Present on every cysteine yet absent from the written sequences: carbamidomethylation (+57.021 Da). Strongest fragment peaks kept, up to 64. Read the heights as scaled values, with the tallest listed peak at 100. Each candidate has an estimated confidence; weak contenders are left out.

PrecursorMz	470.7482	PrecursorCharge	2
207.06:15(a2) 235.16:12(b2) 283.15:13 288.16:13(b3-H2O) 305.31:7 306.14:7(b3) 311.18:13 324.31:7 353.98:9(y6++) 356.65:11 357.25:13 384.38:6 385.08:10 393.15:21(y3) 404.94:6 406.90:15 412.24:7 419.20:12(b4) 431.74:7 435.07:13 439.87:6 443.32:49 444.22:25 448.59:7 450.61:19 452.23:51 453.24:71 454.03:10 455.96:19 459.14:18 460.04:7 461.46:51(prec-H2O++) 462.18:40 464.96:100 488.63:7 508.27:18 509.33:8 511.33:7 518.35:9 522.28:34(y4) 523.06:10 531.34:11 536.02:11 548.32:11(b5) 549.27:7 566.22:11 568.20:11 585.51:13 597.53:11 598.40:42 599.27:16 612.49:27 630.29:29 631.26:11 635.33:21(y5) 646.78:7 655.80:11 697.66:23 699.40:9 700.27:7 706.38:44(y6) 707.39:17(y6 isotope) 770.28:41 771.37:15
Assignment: FSALEFAR
Est. probability: 0.95
Not ruled out: -
Mods: none
Chemical formula: C44H65N11O12
Explained intensity: 22%
Bonds covered: 4 of 7
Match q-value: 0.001
Taxon: Ceratopteris richardii
Neutral mass: 939.482 Da
Residues the ladder does not order: F1-S2, F6-R8

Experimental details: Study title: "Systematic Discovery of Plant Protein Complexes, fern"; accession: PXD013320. Material from Ceratopteris richardii was analysed. Sample details: run type: fraction series; material: frond extract; extract: native extract, size exclusion chromatography. Digestion of the proteins employed trypsin. Data were collected on Orbitrap Fusion. Expect fragment mass errors of up to 0.5 m/z.